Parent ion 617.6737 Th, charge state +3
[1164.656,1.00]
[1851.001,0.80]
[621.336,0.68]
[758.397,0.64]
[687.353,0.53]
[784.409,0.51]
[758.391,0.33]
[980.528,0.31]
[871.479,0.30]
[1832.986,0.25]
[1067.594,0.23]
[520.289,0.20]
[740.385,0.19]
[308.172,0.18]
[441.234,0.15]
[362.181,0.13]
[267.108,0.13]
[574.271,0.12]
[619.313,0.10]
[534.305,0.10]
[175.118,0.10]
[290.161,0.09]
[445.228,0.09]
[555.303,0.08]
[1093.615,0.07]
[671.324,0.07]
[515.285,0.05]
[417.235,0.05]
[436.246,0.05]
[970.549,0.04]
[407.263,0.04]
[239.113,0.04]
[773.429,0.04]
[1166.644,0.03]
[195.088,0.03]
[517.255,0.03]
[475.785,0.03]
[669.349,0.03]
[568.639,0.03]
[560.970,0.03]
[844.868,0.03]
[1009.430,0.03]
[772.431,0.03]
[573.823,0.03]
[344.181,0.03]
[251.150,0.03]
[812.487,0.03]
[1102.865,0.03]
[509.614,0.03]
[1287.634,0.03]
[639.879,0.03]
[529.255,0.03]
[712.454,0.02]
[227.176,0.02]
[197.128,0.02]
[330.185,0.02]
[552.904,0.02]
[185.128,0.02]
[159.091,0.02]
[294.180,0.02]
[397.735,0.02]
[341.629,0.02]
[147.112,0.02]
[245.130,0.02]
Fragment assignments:
- 175.118: y(1) +R
- 520.289: y(4) +TML
- 621.336: y(5) +T
- 758.397: y(6) +H
- 871.479: y(7) +L
- 436.246: y(7)^2+
- 970.549: y(8) +V
- 1067.594: y(9) +P
- 534.305: y(9)^2+
- 1164.656: y(10) +P
- 772.431: y(13)^2+ +HEL
- 515.285: y(13)^3+
- 560.970: y(14)^3+ +H
- 308.172: b(3) +IGH
- 445.228: b(4) +H
- 574.271: b(5) +E
- 687.353: b(6) +L
- 344.181: b(6)^2+
- 784.409: b(7) +P
- 441.234: b(8)^2+ +P
- 980.528: b(9) +V
- 1093.615: b(10) +L
- 740.385: y(6)-18
- 573.823: y(10)-18^2+
- 290.161: b(3)-18
- 669.349: b(6)-18
- 417.235: a(4)
- 1851.001: precursor
- 195.088: int GH
- 197.128: int PV
- 239.113: int HT
- 245.130: int ML
- 251.150: int LH
- 267.108: int HE
- 294.180: int PPV
- 407.263: int LPPV
Top hit: IGHHELPPVLHTTMLR
Certainty: 99%
Modified residues: none; Chemical formula: C83H135N25O21S; Error: +0.4 ppm; Cleavages seen: 12 of 15; Organism: Homo sapiens; Precursor neutral mass: 1849.999 Da; Termini: one end was not made by the enzyme

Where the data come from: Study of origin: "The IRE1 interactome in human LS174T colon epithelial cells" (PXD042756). organism=Homo sapiens. Recorded for this sample: strain: LS174T; material: colon epithelial cell line. Digested with trypsin. Note that the instrument was Q Exactive. Processing: isotope clusters collapsed and converted to charge 1; other peaks left as measured.